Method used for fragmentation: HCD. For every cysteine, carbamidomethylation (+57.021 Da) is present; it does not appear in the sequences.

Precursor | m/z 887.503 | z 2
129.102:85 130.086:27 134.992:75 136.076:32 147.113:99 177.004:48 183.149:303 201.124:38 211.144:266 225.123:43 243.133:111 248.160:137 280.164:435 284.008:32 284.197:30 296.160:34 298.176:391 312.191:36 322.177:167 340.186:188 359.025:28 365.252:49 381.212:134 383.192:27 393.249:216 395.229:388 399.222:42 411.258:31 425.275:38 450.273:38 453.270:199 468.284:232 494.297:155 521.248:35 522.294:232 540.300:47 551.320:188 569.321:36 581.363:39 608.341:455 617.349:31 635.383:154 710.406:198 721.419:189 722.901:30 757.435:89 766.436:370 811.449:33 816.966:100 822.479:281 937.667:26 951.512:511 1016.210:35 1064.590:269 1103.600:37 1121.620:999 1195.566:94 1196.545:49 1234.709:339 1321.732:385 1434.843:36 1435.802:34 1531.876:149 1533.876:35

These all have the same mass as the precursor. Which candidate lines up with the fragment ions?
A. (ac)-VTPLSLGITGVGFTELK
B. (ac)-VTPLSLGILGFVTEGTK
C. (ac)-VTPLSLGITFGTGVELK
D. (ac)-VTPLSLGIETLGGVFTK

Candidate D. b and y ion matches: 15 for A, 16 for B, 15 for C and 22 for D.

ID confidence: 99%
Fragment annotation: 147.113 y1 +K, 248.160 y2 +T, 395.229 y3 +F, 494.297 y4 +V, 551.320 y5 +G, 608.341 y6 +G, 721.419 y7 +L, 822.479 y8 +T, 951.512 y9 +E, 1064.590 y10 +I, 1121.620 y11 +G, 1234.709 y12 +L, 1321.732 y13 +S, 1434.843 y14 +L, 1531.876 y15 +P, 766.436 y15^2+, 816.966 y16^2+ +T, 243.133 b2 +(ac)-VT, 340.186 b3 +P, 453.270 b4 +L, 540.300 b5 +S, 710.406 b7 +LG, 129.102 y1-H2O, 130.086 y1-NH3, 1103.600 y11-H2O, 757.435 y15-H2O^2+, 225.123 b2-H2O, 322.177 b3-H2O, 522.294 b5-H2O, 635.383 b6-H2O, 312.191 a3, 425.275 a4, 183.149 PL-CO internal, 201.124 LS internal, 211.144 PL internal, 280.164 PLS-H2O internal, 284.197 LGI internal, 298.176 PLS internal, 399.222 TPLS internal, 411.258 PLSL internal, 468.284 PLSLG internal, 581.363 PLSLGI internal